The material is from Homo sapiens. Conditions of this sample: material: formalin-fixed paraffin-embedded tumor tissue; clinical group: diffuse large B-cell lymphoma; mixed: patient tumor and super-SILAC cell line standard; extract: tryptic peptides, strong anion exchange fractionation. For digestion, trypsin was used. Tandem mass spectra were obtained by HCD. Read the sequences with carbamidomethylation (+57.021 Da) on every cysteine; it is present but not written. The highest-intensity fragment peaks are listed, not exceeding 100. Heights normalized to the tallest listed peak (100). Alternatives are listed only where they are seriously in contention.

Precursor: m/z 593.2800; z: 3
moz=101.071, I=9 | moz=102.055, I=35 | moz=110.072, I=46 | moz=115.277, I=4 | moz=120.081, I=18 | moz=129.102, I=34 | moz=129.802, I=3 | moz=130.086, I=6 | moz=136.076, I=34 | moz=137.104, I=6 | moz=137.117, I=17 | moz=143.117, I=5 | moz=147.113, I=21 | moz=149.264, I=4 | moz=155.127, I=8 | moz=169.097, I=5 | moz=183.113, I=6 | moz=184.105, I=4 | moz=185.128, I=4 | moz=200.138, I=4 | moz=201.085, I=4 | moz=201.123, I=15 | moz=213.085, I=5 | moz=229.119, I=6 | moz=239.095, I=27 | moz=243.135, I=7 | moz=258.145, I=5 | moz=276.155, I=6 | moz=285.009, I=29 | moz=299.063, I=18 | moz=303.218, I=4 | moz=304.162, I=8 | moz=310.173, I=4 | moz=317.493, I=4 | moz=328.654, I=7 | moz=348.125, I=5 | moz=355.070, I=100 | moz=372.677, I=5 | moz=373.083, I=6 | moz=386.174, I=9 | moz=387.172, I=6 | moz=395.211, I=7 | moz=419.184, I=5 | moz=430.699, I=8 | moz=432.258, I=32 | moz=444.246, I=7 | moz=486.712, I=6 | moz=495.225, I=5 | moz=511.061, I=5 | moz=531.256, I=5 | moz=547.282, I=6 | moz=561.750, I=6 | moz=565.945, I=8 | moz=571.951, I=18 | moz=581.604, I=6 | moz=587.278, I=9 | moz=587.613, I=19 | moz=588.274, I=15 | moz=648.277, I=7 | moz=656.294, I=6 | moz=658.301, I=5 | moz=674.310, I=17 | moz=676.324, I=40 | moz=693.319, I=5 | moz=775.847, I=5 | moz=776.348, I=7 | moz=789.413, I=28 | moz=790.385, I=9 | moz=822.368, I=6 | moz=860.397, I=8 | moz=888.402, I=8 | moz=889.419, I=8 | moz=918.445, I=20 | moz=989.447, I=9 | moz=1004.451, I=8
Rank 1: QVREM[Oxidation]EAELEDERK (0.90)
Mass error: -7.3 ppm; Share of listed intensity explained: 39%; Bonds covered: 8 of 13; Taxon: Homo sapiens; Neutral mass: 1776.818 Da; Order not shown by the fragments: Q1-V2, R3-A7
Fragment ions:
147.113,y(1)
303.218,y(2)
432.258,y(3)
547.282,y(4)
676.324,y(5)
789.413,y(6)
395.211,y(6)(2+)
918.445,y(7)
775.847,y(12)(2+)
860.397,b(7)
430.699,b(7)(2+)
989.447,b(8)
495.225,b(8)(2+)
129.102,y(1)-18
130.086,y(1)-17
184.105,b(3)-17(2+)
386.174,b(6)-18(2+)
486.712,b(8)-17(2+)
101.071,a(1)
200.138,a(2)
571.951,precursor-64(3+)
587.278,precursor-18(3+)
587.613,precursor-17(3+)
348.125,internal M[Oxidation]EA
102.055,imm E
776.348,y(12)(2+) M+1